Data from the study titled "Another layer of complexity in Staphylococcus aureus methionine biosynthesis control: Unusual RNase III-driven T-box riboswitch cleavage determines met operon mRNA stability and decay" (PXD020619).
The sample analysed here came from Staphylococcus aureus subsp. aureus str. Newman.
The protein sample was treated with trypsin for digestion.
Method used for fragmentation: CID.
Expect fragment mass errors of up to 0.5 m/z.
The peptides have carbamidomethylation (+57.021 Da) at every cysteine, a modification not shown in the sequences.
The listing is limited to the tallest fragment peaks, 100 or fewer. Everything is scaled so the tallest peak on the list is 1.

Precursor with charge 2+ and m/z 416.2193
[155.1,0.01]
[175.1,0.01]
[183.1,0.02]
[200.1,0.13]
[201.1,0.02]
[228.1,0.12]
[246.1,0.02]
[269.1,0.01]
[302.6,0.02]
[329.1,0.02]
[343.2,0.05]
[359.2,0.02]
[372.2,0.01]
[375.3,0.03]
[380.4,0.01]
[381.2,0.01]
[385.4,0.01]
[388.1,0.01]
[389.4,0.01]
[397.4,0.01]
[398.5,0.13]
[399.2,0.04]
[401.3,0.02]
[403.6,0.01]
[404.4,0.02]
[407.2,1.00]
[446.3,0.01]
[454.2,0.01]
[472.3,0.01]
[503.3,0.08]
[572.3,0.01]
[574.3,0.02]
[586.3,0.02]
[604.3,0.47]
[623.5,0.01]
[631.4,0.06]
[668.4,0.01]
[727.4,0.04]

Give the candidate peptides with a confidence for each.
NLTQEAR
Confidence in the match: high, 99%

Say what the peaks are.
200.1 -> a2, 228.1 -> b2, 329.1 -> b3, 359.2 -> y6^2+, 375.3 -> y3, 407.2 -> prec-H2O^2+, 503.3 -> y4, 604.3 -> y5